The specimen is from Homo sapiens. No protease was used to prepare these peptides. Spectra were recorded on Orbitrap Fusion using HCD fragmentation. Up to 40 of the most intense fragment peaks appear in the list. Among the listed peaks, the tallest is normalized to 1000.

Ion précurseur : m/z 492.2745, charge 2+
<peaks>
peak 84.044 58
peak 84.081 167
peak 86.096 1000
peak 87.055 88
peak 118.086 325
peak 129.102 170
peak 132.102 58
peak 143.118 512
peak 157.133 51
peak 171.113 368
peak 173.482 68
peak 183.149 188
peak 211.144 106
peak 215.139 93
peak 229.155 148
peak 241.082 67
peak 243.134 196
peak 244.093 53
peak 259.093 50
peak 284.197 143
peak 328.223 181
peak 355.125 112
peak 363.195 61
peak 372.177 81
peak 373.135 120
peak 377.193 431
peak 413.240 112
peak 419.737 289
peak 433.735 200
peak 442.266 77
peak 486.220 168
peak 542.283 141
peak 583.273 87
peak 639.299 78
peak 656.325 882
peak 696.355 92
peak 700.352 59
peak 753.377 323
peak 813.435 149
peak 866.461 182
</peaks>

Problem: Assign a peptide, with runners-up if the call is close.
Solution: AVIEENPLV 99%

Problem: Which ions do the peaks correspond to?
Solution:
84.044  immonium E-H2O
86.096  immonium L/I
87.055  immonium N
118.086  y1
143.118  a2
171.113  b2
183.149  internal-PL-CO
211.144  internal-PL
215.139  internal-IE-CO
241.082  internal-EE-H2O
243.134  internal-IE
244.093  internal-EN
259.093  internal-EE
284.197  b3
328.223  y3
355.125  internal-EEN-H2O
372.177  internal-IEE
373.135  internal-EEN
413.240  b4
442.266  y4
486.220  internal-IEEN
542.283  b5
639.299  b6-NH3
656.325  b6
700.352  y6
753.377  b7
813.435  y7
866.461  b8